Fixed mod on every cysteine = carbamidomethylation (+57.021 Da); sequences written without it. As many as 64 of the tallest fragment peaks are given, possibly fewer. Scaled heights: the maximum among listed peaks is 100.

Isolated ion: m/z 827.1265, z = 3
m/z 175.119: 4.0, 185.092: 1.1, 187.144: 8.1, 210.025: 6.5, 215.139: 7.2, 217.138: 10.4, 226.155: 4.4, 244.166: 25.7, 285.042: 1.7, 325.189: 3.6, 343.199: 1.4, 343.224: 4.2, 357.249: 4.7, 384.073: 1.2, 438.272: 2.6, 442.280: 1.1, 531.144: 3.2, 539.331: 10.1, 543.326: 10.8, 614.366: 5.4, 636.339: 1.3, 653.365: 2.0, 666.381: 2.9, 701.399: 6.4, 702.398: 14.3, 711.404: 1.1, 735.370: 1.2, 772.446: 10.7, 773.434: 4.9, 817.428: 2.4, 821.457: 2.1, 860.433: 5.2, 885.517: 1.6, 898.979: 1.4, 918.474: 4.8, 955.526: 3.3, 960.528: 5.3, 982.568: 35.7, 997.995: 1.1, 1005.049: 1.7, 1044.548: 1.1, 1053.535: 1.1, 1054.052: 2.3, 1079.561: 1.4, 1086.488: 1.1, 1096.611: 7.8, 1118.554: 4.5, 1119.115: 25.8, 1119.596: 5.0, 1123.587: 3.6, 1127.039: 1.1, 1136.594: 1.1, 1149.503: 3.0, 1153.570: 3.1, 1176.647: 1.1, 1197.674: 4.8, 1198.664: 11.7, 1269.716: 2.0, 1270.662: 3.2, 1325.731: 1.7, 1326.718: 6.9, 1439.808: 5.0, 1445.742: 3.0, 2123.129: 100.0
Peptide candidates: {"RINEAFEIATSGRPGPVLVDLPK": 0.60, "another sequence or form": 0.40}
Annotated peaks:
ion	m/z
b20	2123.129
y2	244.166
b7	860.433
y3	357.249
y2-H2O	226.155
b13	1445.742
p-NH3³⁺	821.457
b9	1044.548
Apparently also in the isolation window: TILGATNPLASAPGTIR (2+, m/z 826.97): y1 175.119, b2 215.139, y5 543.326, y6 614.366, y7 701.399, y9 885.517, y10 982.568, y11 1096.611

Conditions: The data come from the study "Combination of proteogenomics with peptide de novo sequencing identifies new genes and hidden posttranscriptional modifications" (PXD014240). Derived from Sordaria macrospora. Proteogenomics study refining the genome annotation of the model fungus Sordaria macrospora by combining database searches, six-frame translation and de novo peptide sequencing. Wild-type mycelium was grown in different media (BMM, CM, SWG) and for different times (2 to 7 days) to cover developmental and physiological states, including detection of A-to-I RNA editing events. Recorded for this sample: strain: R19027 (wild type); genotype: wild type; genome: PRJNA391581; material: mycelium; time: 7 days; medium: BMM liquid medium; method: trypsin digestion, pH 8. Protease for the digest: trypsin.